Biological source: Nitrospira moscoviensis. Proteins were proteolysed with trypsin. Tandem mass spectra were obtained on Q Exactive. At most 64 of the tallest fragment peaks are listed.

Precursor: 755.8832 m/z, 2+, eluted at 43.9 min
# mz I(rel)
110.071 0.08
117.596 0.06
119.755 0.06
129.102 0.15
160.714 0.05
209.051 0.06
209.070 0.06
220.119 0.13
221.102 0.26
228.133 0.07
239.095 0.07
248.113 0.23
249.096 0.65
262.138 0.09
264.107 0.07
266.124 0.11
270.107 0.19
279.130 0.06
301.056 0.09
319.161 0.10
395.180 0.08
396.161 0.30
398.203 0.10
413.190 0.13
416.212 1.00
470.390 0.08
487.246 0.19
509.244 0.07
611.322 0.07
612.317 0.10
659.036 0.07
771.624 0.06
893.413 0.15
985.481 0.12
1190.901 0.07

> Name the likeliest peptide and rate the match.
* QHFLEAANLAPGDK (prob. 0.99)

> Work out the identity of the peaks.
262.138: y2
319.161: y3
416.212: y4
487.246: y5
985.481: y10
266.124: b2
413.190: b3
129.102: y1-H2O
398.203: y4-H2O
248.113: b2-H2O
249.096: b2-NH3
395.180: b3-H2O
396.161: b3-NH3
509.244: b4-NH3
893.413: b8-H2O
228.133: internal-NL
270.107: internal-PGD
110.071: immonium H

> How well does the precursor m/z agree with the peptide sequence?
The calculated m/z is 755.8861, so the error is -3.8 ppm.

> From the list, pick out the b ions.
b2 and b3.

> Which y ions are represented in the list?
y2, y3, y4, y5 and y10.